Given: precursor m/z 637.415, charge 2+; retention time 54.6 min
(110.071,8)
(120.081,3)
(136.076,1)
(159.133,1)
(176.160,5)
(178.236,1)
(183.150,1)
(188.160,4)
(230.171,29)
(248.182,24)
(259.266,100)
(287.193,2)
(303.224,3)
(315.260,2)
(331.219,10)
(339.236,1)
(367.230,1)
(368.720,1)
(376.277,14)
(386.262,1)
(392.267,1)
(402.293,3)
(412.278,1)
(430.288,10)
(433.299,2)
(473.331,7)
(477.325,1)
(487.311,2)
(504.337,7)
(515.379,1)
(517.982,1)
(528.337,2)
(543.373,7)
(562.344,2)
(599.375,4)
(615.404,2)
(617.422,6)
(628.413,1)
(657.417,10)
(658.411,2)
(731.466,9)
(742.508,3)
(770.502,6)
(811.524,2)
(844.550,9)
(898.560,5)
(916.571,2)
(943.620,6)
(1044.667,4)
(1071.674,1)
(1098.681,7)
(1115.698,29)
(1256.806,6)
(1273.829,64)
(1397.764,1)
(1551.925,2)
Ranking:
1) (+229.16)-TVLNLQK(+229.16) | 99%
Intensity explained: 47%
Cleavages seen: 6 of 6
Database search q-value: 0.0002
Ions assigned: 230.171 intact tag, 303.224 a1, 331.219 b1, 376.277 y1, 402.293 a2, 412.278 b2-H2O, 430.288 b2, 487.311 y2-NH3, 504.337 y2, 515.379 a3, 543.373 b3, 617.422 y3, 628.413 precursor-H2O++, 657.417 b4, 731.466 y4, 742.508 a5, 770.502 b5, 844.550 y5, 898.560 b6, 943.620 y6, 1273.829 precursor

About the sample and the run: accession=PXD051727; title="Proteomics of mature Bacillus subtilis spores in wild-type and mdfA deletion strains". Sample source (organism): Bacillus subtilis PY79. Recorded for this sample: strain: PY79; material: mature spores; extract: high pH reversed-phase peptide fraction; fraction: 7. Digestion was done with trypsin. MS instrument: Orbitrap Fusion.